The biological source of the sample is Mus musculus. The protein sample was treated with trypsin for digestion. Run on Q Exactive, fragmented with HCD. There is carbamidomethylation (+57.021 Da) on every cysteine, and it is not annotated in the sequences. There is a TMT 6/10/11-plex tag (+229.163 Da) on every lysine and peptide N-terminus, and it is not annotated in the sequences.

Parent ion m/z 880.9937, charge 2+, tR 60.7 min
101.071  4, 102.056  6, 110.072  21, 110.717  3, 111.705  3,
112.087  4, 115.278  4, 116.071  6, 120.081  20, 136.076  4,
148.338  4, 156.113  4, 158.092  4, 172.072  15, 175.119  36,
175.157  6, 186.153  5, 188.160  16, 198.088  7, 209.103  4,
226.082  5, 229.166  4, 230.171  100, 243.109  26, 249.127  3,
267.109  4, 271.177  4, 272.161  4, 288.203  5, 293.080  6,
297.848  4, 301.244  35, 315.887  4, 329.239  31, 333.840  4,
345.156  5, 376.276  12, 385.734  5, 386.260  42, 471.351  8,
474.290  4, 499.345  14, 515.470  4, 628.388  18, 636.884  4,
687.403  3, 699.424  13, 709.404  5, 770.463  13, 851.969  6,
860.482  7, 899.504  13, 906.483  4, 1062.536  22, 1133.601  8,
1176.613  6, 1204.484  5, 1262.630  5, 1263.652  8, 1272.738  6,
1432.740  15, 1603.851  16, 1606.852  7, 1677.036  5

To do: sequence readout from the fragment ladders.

In neutral form, the 2+ precursor at m/z 880.9937 has a mass of 1759.973 Da.

Here is the y series, read from the C-terminus and starting from water plus a proton (19.018):
y1 175.119: +156.101 = R
y2 288.203: +113.084 = L/I
y(n) 1133.601: +845.398 = a gap that this step does not resolve
y(n) 1262.630: +129.029 = E
y(n) 1432.740: +170.110 = a gap consistent with A + V, or G + L/I
Subtracting the last y ion from MH+: 328.24 = V with the terminal +229.16

The b series is read from the N-terminus and starts from a proton (1.007):
b1 329.239: +328.232 = V with the terminal +229.16
b2 386.260: +57.021 = G
b3 499.345: +113.085 = L/I
b4 628.388: +129.043 = E
b5 699.424: +71.036 = A
b6 770.463: +71.039 = A
b7 899.504: +129.041 = E
b8 1062.536: +163.032 = M(+31.99)

Across the two ladders, b 1062.536 to the complement of y 288.203: 411.25 = a gap that this step does not resolve

Result: VGLEAAEM(diox)<gap 411.25>LR, incomplete where a mass is shown. Read L as L or I.

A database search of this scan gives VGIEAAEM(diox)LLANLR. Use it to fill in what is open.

411.25 = LLAN (calculated 411.248)
Whole peptide: calculated 1759.971 Da, measured 1759.973.

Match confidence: 90%
What each peak is: {"imm. E": 102.056, "imm. R-NH3": 112.087, "y1-NH3": 158.092, "y1": 175.119, "cleaved tag": 230.171, "y2-NH3": 271.177, "y2": 288.203, "int EM(diox)": 293.080, "a1": 301.244, "b1": 329.239, "b2": 386.260, "a3": 471.351, "b3": 499.345, "b4": 628.388, "b5": 699.424, "b6": 770.463, "b7": 899.504, "b8": 1062.536, "y10": 1133.601, "y11": 1262.630, "y13": 1432.740}